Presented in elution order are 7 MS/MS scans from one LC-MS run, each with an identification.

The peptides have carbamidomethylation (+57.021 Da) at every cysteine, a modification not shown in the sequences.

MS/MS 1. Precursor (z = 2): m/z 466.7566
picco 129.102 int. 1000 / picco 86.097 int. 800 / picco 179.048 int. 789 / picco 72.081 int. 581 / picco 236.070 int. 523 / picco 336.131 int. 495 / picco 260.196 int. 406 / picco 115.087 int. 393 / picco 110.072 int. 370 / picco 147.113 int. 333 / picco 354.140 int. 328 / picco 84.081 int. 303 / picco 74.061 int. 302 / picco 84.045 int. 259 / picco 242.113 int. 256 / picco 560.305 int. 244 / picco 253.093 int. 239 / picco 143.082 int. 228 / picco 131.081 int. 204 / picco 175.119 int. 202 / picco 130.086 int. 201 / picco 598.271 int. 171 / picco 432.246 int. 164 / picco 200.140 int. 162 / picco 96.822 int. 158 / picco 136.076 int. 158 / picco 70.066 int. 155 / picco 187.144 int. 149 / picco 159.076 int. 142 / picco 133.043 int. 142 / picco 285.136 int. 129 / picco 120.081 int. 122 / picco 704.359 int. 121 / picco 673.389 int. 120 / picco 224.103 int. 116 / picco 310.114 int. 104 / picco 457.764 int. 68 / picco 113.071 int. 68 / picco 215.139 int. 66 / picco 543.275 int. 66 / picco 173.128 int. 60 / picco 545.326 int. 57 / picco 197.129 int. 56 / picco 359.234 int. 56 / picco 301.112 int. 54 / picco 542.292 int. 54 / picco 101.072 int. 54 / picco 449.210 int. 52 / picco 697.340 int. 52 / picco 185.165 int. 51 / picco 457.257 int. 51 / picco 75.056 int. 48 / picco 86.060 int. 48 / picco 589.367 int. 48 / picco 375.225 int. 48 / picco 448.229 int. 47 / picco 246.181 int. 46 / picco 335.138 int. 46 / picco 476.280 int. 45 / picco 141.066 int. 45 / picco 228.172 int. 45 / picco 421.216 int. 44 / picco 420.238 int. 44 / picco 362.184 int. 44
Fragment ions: {"y1 +K": 147.113, "y2 +L": 260.196, "y3 +D": 375.225, "y4 +G": 432.246, "y5 +Q": 560.305, "y6 +L": 673.389, "b2 +GT": 159.076, "y1-H2O": 129.102, "y1-NH3": 130.086, "y5-H2O": 542.292, "y5-NH3": 543.275, "b2-H2O": 141.066, "b3-H2O": 242.113, "a2": 131.081, "int QGD": 301.112, "immonium T": 74.061, "immonium Q-NH3": 84.045, "immonium K-NH3": 84.081, "immonium L/I": 86.097, "immonium Q": 101.072}
Interpretation: GTTLQGDLK, 99%

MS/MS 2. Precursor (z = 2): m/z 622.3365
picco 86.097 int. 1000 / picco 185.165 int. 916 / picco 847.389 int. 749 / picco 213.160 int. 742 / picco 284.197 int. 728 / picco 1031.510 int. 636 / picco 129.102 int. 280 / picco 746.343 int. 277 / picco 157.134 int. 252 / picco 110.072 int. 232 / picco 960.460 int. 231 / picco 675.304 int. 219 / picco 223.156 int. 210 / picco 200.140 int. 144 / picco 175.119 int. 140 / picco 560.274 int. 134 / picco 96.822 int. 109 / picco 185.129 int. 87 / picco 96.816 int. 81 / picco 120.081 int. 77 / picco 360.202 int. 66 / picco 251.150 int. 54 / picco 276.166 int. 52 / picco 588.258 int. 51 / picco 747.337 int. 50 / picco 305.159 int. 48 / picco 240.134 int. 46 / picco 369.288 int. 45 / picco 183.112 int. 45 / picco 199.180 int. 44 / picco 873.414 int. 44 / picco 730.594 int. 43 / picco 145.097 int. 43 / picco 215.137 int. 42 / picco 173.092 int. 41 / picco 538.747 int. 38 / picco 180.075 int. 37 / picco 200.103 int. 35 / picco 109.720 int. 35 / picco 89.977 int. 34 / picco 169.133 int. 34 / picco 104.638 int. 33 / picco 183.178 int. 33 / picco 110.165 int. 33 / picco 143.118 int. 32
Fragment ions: {"y1 +R": 175.119, "y3 +GQ": 360.202, "y5 +EA": 560.274, "y6 +D": 675.304, "y7 +A": 746.343, "y8 +T": 847.389, "y10 +AI": 1031.510, "b2 +IV": 213.160, "b3 +A": 284.197, "a2": 185.165, "int TA-CO": 145.097, "int AI-CO": 157.134, "int TA": 173.092, "int AI": 185.129, "int IT": 215.137, "immonium L/I": 86.097}
Interpretation: IVAITADEAGQR, 99%

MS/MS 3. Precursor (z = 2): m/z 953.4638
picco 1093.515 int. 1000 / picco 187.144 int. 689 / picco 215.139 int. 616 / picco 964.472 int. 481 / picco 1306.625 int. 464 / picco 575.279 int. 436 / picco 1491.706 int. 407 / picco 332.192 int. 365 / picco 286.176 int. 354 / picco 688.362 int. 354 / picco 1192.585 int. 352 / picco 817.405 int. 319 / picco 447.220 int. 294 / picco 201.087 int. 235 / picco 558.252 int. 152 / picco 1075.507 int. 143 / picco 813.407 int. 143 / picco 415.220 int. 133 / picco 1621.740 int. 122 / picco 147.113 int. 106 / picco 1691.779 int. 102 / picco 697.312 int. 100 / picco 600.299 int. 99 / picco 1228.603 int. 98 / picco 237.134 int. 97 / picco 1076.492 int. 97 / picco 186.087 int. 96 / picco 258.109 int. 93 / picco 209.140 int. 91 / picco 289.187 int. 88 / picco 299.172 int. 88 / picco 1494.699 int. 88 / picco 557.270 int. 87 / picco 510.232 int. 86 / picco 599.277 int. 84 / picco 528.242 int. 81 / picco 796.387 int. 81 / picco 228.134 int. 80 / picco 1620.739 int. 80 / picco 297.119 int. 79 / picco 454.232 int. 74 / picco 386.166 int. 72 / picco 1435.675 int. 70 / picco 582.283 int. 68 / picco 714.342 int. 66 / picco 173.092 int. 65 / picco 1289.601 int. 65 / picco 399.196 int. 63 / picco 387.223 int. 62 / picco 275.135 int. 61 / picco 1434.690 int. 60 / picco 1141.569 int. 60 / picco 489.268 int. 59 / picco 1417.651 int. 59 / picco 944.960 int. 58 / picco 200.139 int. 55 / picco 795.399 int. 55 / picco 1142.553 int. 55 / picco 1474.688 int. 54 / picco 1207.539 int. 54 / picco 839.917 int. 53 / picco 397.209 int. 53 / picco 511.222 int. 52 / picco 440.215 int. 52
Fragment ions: {"y1 +K": 147.113, "y3 +GQ": 332.192, "y4 +D": 447.220, "y5 +Q": 575.279, "y6 +I": 688.362, "y7 +E": 817.405, "y8 +F": 964.472, "y9 +E": 1093.515, "y10 +V": 1192.585, "y11 +N": 1306.625, "y12 +Q": 1434.690, "y13 +G": 1491.706, "y14 +E": 1620.739, "y15 +A": 1691.779, "b2 +TL": 215.139, "b3 +A": 286.176, "b4 +E": 415.220, "b6 +GQ": 600.299, "b7 +N": 714.342, "b8 +V": 813.407, "y5-H2O": 557.270, "y5-NH3": 558.252, "y9-H2O": 1075.507, "y9-NH3": 1076.492, "y11-NH3": 1289.601, "y12-NH3": 1417.651, "y13-NH3": 1474.688, "b4-H2O": 397.209, "b5-H2O": 454.232, "b6-H2O": 582.283, "b7-NH3": 697.312, "b8-H2O": 795.399, "b8-NH3": 796.387, "a2": 187.144, "a4": 387.223, "int AE-CO": 173.092, "int GQ": 186.087, "int AE": 201.087, "int AEG": 258.109, "int AEGQ": 386.166, "int GQNV": 399.196, "y14+i": 1621.740}
Interpretation: TLAEGQNVEFEIQDGQK, 99%

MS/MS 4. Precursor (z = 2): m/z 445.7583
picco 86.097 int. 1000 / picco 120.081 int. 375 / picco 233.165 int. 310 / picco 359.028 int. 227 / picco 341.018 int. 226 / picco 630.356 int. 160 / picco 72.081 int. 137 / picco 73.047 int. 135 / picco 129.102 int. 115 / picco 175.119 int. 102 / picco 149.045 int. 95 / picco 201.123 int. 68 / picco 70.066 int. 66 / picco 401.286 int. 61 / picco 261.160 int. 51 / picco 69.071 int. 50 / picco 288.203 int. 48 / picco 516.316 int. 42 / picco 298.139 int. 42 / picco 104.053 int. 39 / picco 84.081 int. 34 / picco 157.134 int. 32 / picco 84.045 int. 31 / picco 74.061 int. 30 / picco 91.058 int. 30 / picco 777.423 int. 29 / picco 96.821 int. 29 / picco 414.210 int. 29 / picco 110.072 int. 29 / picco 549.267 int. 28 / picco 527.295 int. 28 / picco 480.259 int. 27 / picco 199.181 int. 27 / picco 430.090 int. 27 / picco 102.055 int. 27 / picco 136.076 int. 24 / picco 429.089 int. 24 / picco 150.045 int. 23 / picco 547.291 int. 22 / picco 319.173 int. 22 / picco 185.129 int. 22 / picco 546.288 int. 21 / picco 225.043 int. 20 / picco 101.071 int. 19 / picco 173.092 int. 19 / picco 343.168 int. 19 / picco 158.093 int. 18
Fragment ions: {"y1 +R": 175.119, "y2 +L": 288.203, "y3 +L": 401.286, "y4 +D": 516.316, "y5 +N": 630.356, "y6 +F": 777.423, "b2 +IF": 261.160, "y1-NH3": 158.093, "a2": 233.165, "immonium L/I": 86.097, "immonium F": 120.081}
Interpretation: IFNDLLR, 99%

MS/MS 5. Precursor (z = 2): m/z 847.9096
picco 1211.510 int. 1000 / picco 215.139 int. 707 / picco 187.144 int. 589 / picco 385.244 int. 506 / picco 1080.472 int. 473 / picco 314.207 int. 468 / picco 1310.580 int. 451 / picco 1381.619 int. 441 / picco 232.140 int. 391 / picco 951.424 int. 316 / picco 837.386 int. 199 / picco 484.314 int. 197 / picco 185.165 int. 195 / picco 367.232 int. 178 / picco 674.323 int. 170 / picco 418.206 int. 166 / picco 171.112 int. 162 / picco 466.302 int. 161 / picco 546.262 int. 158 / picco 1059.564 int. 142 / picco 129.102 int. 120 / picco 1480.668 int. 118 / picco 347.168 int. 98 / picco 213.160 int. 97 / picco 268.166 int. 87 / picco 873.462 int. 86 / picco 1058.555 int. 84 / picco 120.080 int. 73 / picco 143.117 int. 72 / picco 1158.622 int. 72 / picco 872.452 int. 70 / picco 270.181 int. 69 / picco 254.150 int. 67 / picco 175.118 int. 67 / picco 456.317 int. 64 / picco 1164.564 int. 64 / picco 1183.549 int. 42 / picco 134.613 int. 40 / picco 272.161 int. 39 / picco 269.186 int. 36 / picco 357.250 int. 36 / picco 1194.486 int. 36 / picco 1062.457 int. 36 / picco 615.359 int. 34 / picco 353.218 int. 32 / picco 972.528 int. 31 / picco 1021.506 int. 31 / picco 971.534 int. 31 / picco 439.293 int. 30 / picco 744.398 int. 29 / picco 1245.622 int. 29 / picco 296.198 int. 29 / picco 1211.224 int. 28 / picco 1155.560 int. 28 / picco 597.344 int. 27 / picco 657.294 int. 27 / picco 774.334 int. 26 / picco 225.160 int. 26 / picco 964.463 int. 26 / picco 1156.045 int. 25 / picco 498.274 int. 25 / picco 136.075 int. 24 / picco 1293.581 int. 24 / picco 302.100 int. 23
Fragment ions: {"y1 +R": 175.118, "y2 +G": 232.140, "y3 +D": 347.168, "y4 +A": 418.206, "y5 +Q": 546.262, "y6 +Q": 674.323, "y7 +Y": 837.386, "y8 +N": 951.424, "y9 +E": 1080.472, "y10 +M": 1211.510, "y11 +V": 1310.580, "y12 +A": 1381.619, "y13 +V": 1480.668, "b2 +TL": 215.139, "b3 +V": 314.207, "b4 +A": 385.244, "b5 +V": 484.314, "b6 +M": 615.359, "b7 +E": 744.398, "b9 +NY": 1021.506, "y6-NH3": 657.294, "y9-H2O": 1062.457, "y10-NH3": 1194.486, "b3-H2O": 296.198, "b4-H2O": 367.232, "b5-H2O": 466.302, "b6-H2O": 597.344, "a2": 187.144, "a4": 357.250, "a5": 456.317, "int VA-CO": 143.117, "int VA": 171.112, "int LV-CO": 185.165, "int LV": 213.160, "int VAV": 270.181, "immonium Y": 136.075}
Interpretation: TLVAVMENYQQADGR, 99%

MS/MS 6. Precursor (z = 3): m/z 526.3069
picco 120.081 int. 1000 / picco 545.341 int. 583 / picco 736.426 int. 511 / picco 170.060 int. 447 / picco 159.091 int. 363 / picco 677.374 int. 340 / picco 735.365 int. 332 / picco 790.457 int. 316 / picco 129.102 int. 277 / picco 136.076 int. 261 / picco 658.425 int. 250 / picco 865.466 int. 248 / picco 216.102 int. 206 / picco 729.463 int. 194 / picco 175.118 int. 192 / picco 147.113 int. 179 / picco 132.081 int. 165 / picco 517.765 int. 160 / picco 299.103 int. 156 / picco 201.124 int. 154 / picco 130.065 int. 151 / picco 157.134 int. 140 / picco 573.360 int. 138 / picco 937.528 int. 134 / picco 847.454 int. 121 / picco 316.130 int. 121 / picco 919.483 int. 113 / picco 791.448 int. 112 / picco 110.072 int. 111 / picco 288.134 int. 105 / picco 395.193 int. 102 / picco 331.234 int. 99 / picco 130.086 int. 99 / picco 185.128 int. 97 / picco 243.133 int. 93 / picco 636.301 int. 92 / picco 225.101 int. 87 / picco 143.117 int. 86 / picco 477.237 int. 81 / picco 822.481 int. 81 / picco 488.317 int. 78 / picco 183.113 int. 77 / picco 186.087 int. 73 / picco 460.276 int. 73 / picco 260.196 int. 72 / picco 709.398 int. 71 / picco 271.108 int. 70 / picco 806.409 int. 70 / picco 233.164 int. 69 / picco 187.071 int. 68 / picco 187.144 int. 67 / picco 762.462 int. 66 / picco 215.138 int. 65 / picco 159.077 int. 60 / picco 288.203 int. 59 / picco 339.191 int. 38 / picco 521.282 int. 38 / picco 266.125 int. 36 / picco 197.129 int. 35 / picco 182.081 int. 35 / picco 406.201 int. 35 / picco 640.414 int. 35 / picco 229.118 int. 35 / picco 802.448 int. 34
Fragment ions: {"y1 +R": 175.118, "y2 +I": 288.203, "y4 +TV": 488.317, "y5 +G": 545.341, "y6 +L": 658.425, "y7 +A": 729.463, "b2 +TG": 159.077, "b6": 636.301, "b7 +V": 735.365, "b9 +IA": 919.483, "y6-H2O": 640.414, "immonium Y": 136.076}
Interpretation: TGKYDAVIALGTVIR, 99%

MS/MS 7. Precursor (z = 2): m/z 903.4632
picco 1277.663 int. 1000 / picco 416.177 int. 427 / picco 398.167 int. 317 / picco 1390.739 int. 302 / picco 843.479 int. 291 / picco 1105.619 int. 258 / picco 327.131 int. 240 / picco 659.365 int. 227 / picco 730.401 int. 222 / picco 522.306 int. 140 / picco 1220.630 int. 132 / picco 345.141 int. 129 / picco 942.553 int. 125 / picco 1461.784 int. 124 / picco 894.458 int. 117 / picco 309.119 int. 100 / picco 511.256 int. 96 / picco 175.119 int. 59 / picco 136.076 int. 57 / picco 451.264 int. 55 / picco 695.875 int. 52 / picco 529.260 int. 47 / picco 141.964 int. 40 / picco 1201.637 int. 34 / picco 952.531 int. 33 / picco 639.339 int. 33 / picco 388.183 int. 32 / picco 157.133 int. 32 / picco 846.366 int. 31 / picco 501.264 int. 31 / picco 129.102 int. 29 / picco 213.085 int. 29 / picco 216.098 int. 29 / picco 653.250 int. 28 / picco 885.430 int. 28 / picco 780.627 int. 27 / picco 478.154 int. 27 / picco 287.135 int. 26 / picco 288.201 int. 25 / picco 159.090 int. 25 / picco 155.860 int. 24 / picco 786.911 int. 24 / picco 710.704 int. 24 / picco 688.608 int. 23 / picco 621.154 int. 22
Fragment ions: {"y1 +R": 175.119, "y2 +L": 288.201, "y3 +Y": 451.264, "y4 +A": 522.306, "y5 +H": 659.365, "y6 +A": 730.401, "y7 +L": 843.479, "y8 +V": 942.553, "y9 +Y": 1105.619, "y10 +D": 1220.630, "y11 +G": 1277.663, "y11^2": 639.339, "y12 +I": 1390.739, "y12^2": 695.875, "y13 +A": 1461.784, "b3 +ESQ": 345.141, "b4 +A": 416.177, "b5 +I": 529.260, "y14-NH3^2": 786.911, "b3-H2O": 327.131, "b4-H2O": 398.167, "b5-H2O": 511.256, "b8-H2O": 846.366, "a4": 388.183, "a5": 501.264, "prec-H2O^2": 894.458, "int SQ": 216.098, "int SQA": 287.135, "immonium Y": 136.076}
Interpretation: ESQAIGDYVLAHAYLR, 99%

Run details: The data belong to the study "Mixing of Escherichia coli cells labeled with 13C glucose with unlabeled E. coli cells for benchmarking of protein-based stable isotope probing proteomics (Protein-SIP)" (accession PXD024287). Organism: Escherichia coli. Benchmark for protein-based stable isotope probing (Protein-SIP) algorithms. Escherichia coli was grown to near-complete labeling on M9 glucose in which 1% or 10% of the glucose was single-carbon (13C2) or fully labeled (13C1-6) 13C glucose, in triplicate cultures. Labeled cells were then mixed with unlabeled cells at fixed ratios (50% to 99% unlabeled) to test quantification of partial labeling. The sample: strain: K-12; material: cell pellet; medium: M9 minimal medium with glucose. Protein digestion was performed with trypsin. Spectra from Q Exactive Plus, fragmentation method HCD.